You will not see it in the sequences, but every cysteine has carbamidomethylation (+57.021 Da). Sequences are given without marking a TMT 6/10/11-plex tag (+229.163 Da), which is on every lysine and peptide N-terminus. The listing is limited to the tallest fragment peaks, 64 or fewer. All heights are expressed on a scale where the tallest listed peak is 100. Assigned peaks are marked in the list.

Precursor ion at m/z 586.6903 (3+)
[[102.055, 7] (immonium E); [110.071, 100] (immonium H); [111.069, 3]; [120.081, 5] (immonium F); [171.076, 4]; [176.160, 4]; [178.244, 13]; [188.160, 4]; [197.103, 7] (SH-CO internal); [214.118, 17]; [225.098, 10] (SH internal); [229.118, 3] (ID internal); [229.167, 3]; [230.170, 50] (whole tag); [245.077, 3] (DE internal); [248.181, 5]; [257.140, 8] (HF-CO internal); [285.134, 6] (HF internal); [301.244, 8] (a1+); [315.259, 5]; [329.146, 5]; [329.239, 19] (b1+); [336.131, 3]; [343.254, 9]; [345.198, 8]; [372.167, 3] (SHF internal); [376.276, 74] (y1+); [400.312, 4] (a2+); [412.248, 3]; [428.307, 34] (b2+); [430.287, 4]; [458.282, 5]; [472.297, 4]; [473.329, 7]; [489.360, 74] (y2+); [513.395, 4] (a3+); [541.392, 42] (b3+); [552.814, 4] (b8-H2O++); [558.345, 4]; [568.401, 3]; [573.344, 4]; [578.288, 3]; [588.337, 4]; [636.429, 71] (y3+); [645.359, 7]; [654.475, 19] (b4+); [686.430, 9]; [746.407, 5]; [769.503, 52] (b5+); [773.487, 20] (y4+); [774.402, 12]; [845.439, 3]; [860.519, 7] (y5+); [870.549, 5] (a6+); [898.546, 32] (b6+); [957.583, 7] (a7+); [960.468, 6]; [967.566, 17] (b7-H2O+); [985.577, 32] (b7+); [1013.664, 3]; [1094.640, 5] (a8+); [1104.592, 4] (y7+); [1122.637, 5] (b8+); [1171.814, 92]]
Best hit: VVIIDESHFLK - 99%
Modifications: only the fixed ones
Precursor error: -0.1 ppm
Bonds covered: 10 of 10
Protein match: SWI/SNF-related matrix-associated actin-dependent regulator of chromatin subfamily A-like protein 1 (SMARCAL1, Q9NZC9)
Stretches of unproven order: none

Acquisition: Sample from Homo sapiens. Conditions of this sample: material: secretome (cell culture supernatant). Protease for the digest: trypsin. Note that the instrument was Q Exactive.